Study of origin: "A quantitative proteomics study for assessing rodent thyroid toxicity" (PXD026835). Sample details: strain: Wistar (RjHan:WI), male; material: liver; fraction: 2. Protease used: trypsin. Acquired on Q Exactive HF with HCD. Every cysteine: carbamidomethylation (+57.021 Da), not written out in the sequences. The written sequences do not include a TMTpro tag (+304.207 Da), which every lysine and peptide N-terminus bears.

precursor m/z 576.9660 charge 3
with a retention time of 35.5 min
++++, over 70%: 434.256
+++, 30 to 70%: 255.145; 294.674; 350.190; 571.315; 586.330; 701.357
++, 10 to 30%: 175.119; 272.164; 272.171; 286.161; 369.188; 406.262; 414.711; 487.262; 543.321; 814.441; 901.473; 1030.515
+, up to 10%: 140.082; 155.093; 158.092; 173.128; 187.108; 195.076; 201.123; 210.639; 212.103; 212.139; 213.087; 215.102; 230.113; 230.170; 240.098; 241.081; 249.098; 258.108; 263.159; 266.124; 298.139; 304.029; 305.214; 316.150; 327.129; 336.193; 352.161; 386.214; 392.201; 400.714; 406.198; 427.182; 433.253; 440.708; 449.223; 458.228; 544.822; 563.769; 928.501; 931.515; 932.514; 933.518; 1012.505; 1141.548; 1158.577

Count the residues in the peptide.
The peptide is 12 residues long.

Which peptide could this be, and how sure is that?
EHQESLDVTNPR (0.99)

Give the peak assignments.
158.092,y(1)-NH3
173.128,internal SL-CO
175.119,y(1)
187.108,internal DV-CO
201.123,internal SL
212.103,internal NP
215.102,internal DV
230.113,internal QE-CO
240.098,internal QE-H2O
255.145,y(2)-NH3
258.108,internal QE
266.124,internal HQ
272.171,y(2)
286.161,b(2)(2+)
298.139,internal SLD-H2O
305.214,intact tag
316.150,internal SLD
350.190,b(3)(2+)
369.188,y(3)-NH3
386.214,y(3)
406.198,b(4)-NH3(2+)
406.262,a(1)
414.711,b(4)(2+)
434.256,b(1)
449.223,b(5)-H2O(2+)
458.228,b(5)(2+)
487.262,y(4)
543.321,a(2)
563.769,b(7)-NH3(2+)
571.315,b(2)
586.330,y(5)
701.357,y(6)
814.441,y(7)
901.473,y(8)
1012.505,y(9)-H2O
1030.515,y(9)
1141.548,y(10)-NH3
1158.577,y(10)

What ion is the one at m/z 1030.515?
The signal at m/z 1030.515 is annotated y(9): the last 9 residues (ESLDVTNPR), charge 1+.

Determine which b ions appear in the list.
b1, b2, b3, b4 and b5.